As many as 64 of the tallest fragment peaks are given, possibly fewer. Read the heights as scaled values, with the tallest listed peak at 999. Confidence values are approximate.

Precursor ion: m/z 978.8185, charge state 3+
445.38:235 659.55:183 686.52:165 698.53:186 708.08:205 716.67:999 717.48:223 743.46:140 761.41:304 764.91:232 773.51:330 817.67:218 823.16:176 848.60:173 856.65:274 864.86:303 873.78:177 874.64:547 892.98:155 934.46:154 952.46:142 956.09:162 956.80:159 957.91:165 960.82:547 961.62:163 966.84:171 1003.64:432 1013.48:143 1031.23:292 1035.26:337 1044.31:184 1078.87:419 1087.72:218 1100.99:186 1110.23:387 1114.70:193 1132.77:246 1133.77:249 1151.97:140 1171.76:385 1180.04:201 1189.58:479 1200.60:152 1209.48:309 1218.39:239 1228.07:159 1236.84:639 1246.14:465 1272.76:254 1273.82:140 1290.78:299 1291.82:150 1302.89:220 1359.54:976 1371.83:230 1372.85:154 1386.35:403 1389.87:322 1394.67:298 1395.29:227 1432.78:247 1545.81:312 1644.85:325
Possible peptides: {"AIDSLNM(ox)SPSTNNAIVTGEEGTGTINLAK": "99%"}
Modified residues: oxidation on M7 | Chemical formula: C121H204N34O48S | Theoretical neutral mass: 2933.4288 Da | Mass error: +1.7 ppm | Explained intensity: 61% | Cleavages seen: 17 of 28 | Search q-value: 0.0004 | From protein: Uncharacterized protein (SAMN02745229_02497, A0A1M5ZNI9) | Residues: 1000-1028 | Order taken from the database: A1-L5, N6-M7, P9-S10, T11-I15, T24-I25
Identified fragments:
y4 445.38
y6 659.55
y14-H2O 2+ 686.52
y7-H2O 698.53
b14-H2O 2+ 708.08
y7 or b14 2+ 716.67
b7 761.41
b15 2+ 773.51
y8 817.67
b16 2+ 823.16
b8 848.60
y9-H2O 856.65
b17 2+ 873.78
y9 874.64
y19 2+ 952.46
b19 2+ 966.84
y10 1003.64
b20 2+ 1031.23
y21 2+ 1044.31
y22 2+ 1087.72
b22 2+ 1110.23
y11-H2O 1114.70
y11 1132.77
y24 2+ 1218.39
b25-H2O 2+ 1236.84
y13-H2O 1272.76
y13-H2O M+1 1273.82
y13 1290.78
y13 M+1 1291.82
b26 2+ 1302.89
b27 2+ 1359.54
y14-H2O 1371.83
y14-H2O M+1 1372.85
y14 1389.87
b28 2+ 1394.67
b15 1545.81
b16 1644.85

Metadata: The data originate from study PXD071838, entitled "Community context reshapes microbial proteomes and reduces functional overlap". Protein cleavage by trypsin. Fragmentation was carried out by CID. Fragment masses are of low resolution, good to about 0.5 m/z.